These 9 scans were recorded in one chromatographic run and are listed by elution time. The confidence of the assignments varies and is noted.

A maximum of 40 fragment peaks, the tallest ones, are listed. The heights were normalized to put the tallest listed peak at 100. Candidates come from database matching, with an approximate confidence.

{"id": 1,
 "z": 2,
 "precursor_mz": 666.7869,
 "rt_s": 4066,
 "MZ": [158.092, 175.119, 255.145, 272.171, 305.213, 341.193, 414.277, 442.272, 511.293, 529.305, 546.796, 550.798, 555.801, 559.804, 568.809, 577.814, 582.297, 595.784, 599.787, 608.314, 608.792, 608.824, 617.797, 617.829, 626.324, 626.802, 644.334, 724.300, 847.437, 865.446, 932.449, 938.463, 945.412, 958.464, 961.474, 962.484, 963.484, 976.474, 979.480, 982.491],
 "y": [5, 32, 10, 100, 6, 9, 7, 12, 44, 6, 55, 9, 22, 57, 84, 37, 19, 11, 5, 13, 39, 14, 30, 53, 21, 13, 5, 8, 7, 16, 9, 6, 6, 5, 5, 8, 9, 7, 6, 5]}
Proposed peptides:
* [TMTpro]-HS[Phospho]PSTS[Phospho]PR	95%
Modified residues: a TMTpro tag on the N-terminus, phosphorylation on S2 and phosphorylation on S6
Theoretical neutral mass: 1331.5597 Da
Organism: Homo sapiens
Interpreted peaks:
272.171  y2
511.293  b2-H3PO4
175.119  y1
617.797  prec-H3PO4++
626.324  y6-H3PO4
442.272  b1
255.145  y2-NH3
341.193  y3-H3PO4
724.300  y6
414.277  a1
305.213  cleaved tag
158.092  y1-NH3

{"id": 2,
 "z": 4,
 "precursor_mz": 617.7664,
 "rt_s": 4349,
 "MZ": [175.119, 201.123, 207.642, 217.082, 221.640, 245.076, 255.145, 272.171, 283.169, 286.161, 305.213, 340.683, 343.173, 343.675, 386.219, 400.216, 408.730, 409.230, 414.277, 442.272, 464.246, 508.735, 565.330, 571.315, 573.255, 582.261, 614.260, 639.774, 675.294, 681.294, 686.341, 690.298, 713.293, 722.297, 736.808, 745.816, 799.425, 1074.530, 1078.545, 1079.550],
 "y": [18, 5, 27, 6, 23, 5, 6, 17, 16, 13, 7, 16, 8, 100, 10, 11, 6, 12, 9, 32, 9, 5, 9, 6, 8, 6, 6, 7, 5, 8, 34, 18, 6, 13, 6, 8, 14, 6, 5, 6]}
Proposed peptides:
* [TMTpro]-HEDLQTDESS[Phospho]M[Oxidation]DDRHPR	50%
* [TMTpro]-HEDLQTDES[Phospho]SM[Oxidation]DDRHPR	45%
Organism: Homo sapiens
Interpreted peaks under the best match:
343.675  b3++
686.341  b3
442.272  b1
221.640  b1++
175.119  y1
272.171  y2
340.683  y5++
283.169  y4++
799.425  b4
286.161  b2++
722.297  y12-H3PO4++
409.230  y3
400.216  b4++
565.330  y4
414.277  a1
464.246  b5++
305.213  cleaved tag
571.315  b2
217.082  int TD
255.145  y2-NH3
614.260  y10-H3PO4++
245.076  int ED

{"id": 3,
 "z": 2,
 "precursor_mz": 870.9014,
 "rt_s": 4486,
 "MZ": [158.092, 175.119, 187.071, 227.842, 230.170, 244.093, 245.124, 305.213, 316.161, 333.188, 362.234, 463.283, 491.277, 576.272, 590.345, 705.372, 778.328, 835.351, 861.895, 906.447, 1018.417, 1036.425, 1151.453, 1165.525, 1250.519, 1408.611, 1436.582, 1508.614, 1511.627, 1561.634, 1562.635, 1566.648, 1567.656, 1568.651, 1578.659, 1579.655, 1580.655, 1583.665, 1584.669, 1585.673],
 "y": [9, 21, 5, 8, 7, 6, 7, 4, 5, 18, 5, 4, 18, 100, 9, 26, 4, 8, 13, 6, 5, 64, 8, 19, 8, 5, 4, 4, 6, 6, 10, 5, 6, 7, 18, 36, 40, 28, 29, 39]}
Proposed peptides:
* [TMTpro]-GEVDSNGSDGGEASR	99%
Modified residues: a TMTpro tag on the N-terminus
Theoretical neutral mass: 1739.7883 Da
Organism: Homo sapiens
Interpreted peaks:
576.272  y6
1036.425  y11
705.372  b4
175.119  y1
1165.525  b9
333.188  y3
491.277  b2
861.895  prec-H2O++
590.345  b3
158.092  y1-NH3
835.351  y9
1151.453  y12
1250.519  y13
245.124  y2-NH3
244.093  int GGE
906.447  b6
1018.417  y11-H2O
362.234  b1
316.161  y3-NH3
187.071  int GE
1408.611  b12
463.283  a2
305.213  cleaved tag
778.328  y8

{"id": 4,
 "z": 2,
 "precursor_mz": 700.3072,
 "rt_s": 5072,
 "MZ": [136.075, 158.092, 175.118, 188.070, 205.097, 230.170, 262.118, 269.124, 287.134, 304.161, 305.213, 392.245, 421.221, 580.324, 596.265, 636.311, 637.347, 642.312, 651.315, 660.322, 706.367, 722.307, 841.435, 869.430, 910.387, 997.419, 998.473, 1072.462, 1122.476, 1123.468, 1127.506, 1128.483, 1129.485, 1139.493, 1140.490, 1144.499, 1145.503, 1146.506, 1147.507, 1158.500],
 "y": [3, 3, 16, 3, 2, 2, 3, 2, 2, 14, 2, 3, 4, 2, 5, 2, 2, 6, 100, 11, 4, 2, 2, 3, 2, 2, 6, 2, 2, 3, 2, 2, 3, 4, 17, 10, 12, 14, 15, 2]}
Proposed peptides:
* [TMTpro]-SSTGS[Phospho]YEER	99%
Modified residues: a TMTpro tag on the N-terminus and phosphorylation on S5
Theoretical neutral mass: 1398.5989 Da
Organism: Homo sapiens
Interpreted peaks:
651.315  prec-H3PO4++
175.118  y1
304.161  y2
998.473  b7-H3PO4
596.265  y4
706.367  b5-H3PO4
158.092  y1-NH3
869.430  b6-H3PO4
136.075  immonium Y
392.245  b1
287.134  y2-NH3
910.387  y8-H3PO4
580.324  b3
1127.506  b8-H3PO4
722.307  y6-H3PO4
305.213  cleaved tag
637.347  b4

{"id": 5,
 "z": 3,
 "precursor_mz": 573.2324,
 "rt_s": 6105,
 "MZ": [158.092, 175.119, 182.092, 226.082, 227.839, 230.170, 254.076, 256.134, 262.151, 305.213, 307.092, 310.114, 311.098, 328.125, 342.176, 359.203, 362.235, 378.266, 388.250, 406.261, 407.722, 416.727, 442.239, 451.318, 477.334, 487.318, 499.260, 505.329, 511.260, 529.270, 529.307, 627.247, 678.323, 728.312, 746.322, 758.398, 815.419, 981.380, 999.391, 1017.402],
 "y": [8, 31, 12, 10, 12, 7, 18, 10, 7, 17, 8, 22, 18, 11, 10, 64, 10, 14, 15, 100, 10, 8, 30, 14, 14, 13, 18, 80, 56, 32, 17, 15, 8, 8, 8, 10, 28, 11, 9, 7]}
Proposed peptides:
* [TMTpro]-TVSS[Phospho]DGC[Carbamidomethyl]ST[Phospho]PSR	55%
* [TMTpro]-TVS[Phospho]SDGC[Carbamidomethyl]ST[Phospho]PSR	35%
Organism: Homo sapiens
Interpreted peaks under the best match:
406.261  b1
505.329  b2
359.203  y3
529.270  y5-H3PO4
175.119  y1
442.239  y4-H3PO4
305.213  cleaved tag
627.247  y5
477.334  a2
378.266  a1
487.318  b2-H2O
342.176  y3-NH3
158.092  y1-NH3
746.322  y7-H3PO4
262.151  y2

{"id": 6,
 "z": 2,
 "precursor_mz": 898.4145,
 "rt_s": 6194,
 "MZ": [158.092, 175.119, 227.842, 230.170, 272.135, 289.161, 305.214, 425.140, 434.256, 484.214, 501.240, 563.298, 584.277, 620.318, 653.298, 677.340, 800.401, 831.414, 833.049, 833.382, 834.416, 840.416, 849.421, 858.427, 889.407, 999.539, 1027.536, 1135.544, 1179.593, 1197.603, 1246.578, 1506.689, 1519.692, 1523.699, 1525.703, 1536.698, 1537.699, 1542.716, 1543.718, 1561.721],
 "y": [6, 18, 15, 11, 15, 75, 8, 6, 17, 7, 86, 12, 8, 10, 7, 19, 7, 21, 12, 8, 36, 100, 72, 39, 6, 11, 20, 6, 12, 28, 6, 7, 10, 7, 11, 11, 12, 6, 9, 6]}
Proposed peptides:
* [TMTpro]-EEGGPGPVST[Phospho]PDNR	98%
Modified residues: a TMTpro tag on the N-terminus and phosphorylation on T10
Theoretical neutral mass: 1794.8110 Da
Organism: Homo sapiens
Interpreted peaks:
501.240  y4
289.161  y2
849.421  prec-H3PO4++
1197.603  b10-H3PO4
831.414  b6
1027.536  b8
677.340  b4
175.119  y1
434.256  b1
272.135  y2-NH3
563.298  b2
999.539  a8
620.318  b3
305.214  cleaved tag
584.277  y5-H3PO4
484.214  y4-NH3
889.407  prec-H2O++
1135.544  y12-H3PO4
158.092  y1-NH3

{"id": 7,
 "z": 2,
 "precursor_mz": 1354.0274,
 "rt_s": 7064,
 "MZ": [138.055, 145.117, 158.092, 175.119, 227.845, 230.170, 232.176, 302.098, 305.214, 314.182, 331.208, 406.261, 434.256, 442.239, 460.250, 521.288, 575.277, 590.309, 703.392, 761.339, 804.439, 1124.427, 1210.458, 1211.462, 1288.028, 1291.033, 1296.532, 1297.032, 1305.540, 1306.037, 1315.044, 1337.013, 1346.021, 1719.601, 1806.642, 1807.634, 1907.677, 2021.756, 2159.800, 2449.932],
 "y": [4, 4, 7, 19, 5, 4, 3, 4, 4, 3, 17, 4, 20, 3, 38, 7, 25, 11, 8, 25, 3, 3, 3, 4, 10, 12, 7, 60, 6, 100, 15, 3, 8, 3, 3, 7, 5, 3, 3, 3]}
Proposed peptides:
* [TMTpro]-ESS[Phospho]ITSC[Carbamidomethyl]C[Carbamidomethyl]STSSC[Carbamidomethyl]DADDEGVR	60%
* [TMTpro]-ESSITS[Phospho]C[Carbamidomethyl]C[Carbamidomethyl]STSSC[Carbamidomethyl]DADDEGVR	10%
* [TMTpro]-ESSIT[Phospho]SC[Carbamidomethyl]C[Carbamidomethyl]STSSC[Carbamidomethyl]DADDEGVR	10%
* [TMTpro]-ESSITSC[Carbamidomethyl]C[Carbamidomethyl]S[Phospho]TSSC[Carbamidomethyl]DADDEGVR	10%
Organism: Homo sapiens
Interpreted peaks under the best match:
460.250  y4
761.339  y7
575.277  y5
434.256  b1
175.119  y1
331.208  y3
590.309  b3-H3PO4
703.392  b4-H3PO4
158.092  y1-NH3
521.288  b2
406.261  a1
1211.462  y11 iso1
305.214  cleaved tag
302.098  int DAD
442.239  y4-H2O
314.182  y3-NH3
804.439  b5-H3PO4
1210.458  y11

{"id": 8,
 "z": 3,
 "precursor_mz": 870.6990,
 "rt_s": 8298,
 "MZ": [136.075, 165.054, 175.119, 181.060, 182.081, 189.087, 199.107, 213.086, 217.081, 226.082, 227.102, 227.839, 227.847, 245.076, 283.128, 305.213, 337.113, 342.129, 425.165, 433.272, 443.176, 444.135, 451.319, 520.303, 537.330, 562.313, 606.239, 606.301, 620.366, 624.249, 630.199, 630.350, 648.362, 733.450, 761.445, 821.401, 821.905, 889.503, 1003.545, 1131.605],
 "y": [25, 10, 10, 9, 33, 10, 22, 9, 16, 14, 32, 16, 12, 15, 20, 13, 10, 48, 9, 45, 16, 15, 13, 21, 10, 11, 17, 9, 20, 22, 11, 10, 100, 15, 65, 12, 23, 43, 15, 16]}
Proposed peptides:
* [TMTpro]-QSQIQNQQGEDSGS[Phospho]DPEDTY	55%
* [TMTpro]-QSQIQNQQGEDS[Phospho]GSDPEDTY	40%
Organism: Homo sapiens
Interpreted peaks under the best match:
648.362  b3
761.445  b4
342.129  int DPE
433.272  b1
889.503  b5
182.081  y1
227.102  int PE
136.075  immonium Y
624.249  y5
199.107  int PE-CO
520.303  b2
283.128  y2
620.366  a3
606.239  y5-H2O
217.081  int DT
1131.605  b7
443.176  int PEDT
245.076  int ED
733.450  a4
1003.545  b6
305.213  cleaved tag
630.350  b3-H2O
189.087  int DT-CO
213.086  int DP

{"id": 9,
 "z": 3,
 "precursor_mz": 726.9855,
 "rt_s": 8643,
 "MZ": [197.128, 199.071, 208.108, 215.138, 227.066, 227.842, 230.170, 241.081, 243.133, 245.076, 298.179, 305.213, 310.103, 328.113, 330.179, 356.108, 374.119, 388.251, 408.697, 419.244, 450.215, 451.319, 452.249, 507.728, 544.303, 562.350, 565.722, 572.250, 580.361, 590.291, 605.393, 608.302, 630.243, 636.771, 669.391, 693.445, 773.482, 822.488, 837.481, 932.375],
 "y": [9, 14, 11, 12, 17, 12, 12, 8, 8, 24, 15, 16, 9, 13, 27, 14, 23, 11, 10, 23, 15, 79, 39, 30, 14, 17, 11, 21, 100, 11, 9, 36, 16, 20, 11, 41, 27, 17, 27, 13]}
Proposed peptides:
* [TMTpro]-M[Oxidation]SS[Phospho]PET[Phospho]DEEIEK[TMTpro]	90%
* [TMTpro]-M[Oxidation]S[Phospho]SPET[Phospho]DEEIEK[TMTpro]	10%
Modified residues: a TMTpro tag on the N-terminus, oxidation on M1, phosphorylation on S3, phosphorylation on T6 and a TMTpro tag on K12
Theoretical neutral mass: 2177.9338 Da
Organism: Homo sapiens
Interpreted peaks under the best match:
580.361  y2
451.319  y1
693.445  y3
452.249  b1
608.302  b3-H3PO4
245.076  int DE
374.119  int DEE
562.350  y2-H2O
822.488  y4
227.066  int DE-H2O
305.213  cleaved tag
356.108  int DEE-H2O
932.375  b5
215.138  int EI-CO
243.133  int EI

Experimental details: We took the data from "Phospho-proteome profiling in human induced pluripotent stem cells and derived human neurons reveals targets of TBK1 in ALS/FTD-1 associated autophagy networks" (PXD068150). Sample from Homo sapiens. The study identifies TBK1 phosphorylation targets linked to ALS/FTD by comparing isogenic induced pluripotent stem cell lines with different TBK1 genotypes, both as proliferating stem cells and as induced excitatory neurons. Samples were multiplexed with TMTpro 18-plex labels and analysed by phosphoproteomics normalised to protein abundance. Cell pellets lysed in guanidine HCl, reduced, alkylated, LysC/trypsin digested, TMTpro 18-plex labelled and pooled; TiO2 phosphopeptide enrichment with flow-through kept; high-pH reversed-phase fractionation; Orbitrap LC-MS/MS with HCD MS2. Sample conditions: method: TMTpro 18-plex, Orbitrap HCD MS2. The proteins underwent trypsin digestion. Note that fragmentation was by HCD.